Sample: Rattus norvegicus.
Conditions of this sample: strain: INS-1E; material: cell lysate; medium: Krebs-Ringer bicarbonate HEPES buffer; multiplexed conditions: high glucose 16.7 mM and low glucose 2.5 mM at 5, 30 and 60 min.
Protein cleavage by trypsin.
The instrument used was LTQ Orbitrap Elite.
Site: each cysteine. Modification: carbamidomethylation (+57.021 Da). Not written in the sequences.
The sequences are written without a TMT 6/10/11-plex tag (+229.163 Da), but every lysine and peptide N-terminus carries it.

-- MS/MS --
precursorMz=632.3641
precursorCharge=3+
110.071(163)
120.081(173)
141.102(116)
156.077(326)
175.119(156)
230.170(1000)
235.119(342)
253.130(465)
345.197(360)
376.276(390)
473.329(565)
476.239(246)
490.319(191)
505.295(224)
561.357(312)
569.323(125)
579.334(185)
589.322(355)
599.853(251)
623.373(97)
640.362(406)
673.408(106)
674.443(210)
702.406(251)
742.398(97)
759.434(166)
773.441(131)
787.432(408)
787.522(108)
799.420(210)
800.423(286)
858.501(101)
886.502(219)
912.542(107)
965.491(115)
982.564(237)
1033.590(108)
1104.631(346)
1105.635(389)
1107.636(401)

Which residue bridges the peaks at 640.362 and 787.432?
The spacing of 147.070 matches phenylalanine (F), whose residue mass is 147.068.

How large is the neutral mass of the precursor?
1894.070 Da [(m/z − 1.00728) × 3].

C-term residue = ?
Lysine, K.

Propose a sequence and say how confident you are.
GPNAAFVPPAAAEPK (confident, 99%)

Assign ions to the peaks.
ion	m/z
y1	376.28
y2	473.33
y4	673.41
y7	912.54
y8^2+	505.30
b4	569.32
b5	640.36
b6	787.43
b7	886.50
a6	759.43
a7	858.50
imm F	120.08
whole tag	230.17

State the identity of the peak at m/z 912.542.
The ion at m/z 912.542 is y7, corresponding to the last 7 residues (PAAAEPK), charge 1+.

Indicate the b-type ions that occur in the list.
b4, b5, b6 and b7.

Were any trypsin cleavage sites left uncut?
Count: 0.